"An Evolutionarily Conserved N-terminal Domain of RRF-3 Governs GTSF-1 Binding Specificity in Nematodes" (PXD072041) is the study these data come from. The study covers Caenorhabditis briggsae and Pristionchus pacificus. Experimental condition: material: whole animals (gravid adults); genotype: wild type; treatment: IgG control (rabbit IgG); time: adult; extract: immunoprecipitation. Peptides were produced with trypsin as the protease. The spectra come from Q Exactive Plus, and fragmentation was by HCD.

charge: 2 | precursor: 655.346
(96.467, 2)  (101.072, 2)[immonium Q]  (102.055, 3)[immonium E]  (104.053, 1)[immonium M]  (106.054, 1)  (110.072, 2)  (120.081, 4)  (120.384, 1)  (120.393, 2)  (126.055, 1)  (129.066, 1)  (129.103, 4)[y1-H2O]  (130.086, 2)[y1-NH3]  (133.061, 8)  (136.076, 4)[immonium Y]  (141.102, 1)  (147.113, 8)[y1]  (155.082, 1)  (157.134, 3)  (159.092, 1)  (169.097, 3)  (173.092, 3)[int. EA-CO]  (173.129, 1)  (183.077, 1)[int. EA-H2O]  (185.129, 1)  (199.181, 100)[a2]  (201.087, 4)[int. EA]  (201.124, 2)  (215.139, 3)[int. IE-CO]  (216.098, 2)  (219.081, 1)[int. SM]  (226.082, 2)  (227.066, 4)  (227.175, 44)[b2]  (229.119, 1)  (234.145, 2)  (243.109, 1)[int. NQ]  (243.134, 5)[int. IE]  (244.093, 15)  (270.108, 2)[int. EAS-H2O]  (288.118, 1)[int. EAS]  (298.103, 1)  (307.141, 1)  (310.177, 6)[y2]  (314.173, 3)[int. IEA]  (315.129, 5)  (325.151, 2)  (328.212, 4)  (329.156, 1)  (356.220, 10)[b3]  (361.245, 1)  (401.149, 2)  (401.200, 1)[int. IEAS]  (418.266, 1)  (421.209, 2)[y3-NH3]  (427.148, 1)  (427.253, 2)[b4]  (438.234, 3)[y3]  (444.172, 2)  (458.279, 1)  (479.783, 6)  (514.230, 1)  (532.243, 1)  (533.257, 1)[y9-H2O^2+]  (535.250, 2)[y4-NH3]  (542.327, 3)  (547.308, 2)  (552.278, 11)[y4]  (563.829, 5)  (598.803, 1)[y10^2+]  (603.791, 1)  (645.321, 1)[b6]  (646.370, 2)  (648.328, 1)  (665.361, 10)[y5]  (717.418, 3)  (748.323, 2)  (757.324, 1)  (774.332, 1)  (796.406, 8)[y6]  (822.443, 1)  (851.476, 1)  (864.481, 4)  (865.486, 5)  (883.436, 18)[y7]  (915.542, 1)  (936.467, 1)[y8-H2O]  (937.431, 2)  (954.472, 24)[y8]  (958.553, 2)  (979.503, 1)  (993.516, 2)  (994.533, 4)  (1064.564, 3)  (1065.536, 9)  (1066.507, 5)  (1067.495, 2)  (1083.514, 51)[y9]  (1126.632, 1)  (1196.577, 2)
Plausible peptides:
* LIEASMLNQYK (almost certain)
Modifications: none | Monoisotopic mass: 1308.6748 Da | Intensity explained: 68% | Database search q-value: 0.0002